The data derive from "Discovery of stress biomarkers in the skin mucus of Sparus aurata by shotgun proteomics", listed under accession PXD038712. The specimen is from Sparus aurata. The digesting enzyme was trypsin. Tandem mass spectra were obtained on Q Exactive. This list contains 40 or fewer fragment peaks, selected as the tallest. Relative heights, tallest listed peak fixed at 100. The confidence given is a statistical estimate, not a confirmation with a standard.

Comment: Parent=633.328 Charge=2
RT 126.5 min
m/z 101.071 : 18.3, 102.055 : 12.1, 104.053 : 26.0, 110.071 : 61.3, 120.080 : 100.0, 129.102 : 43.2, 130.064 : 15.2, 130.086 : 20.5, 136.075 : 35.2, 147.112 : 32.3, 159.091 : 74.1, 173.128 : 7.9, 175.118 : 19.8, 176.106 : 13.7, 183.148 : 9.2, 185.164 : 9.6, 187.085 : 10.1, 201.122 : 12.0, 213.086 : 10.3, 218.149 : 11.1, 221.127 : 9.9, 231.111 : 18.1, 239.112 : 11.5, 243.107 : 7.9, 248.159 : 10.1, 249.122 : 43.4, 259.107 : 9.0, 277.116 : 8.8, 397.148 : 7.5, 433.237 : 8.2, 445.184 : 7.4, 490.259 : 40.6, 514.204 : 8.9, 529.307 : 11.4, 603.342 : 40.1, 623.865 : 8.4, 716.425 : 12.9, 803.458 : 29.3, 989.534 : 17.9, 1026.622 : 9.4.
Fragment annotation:
ion	m/z
y1	147.112
y2	248.159
y4	433.237
y5	490.259
y6	603.342
y7	716.425
y8	803.458
y9	989.534
b2	277.116
y1-H2O	129.102
y1-NH3	130.086
b2-H2O	259.107
b3-H2O	445.184
a1	102.055
a2	249.122
int SL-CO	173.128
int SL	201.122
int GGQ	243.107
imm(Q)	101.071
imm(F)	120.080
imm(W)	159.091
Peptide: EFWSLLGGQTK
P(correct): 99%
Modified residues: none
Formula: C59H88N14O17
Theoretical neutral mass: 1264.6452 Da
Cleavages seen: 8 of 10
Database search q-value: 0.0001
From protein: Supervillin d (svild, A0A671UP99)
Residues: 807-817
Residues the ladder does not order: E1-F2, G8-Q9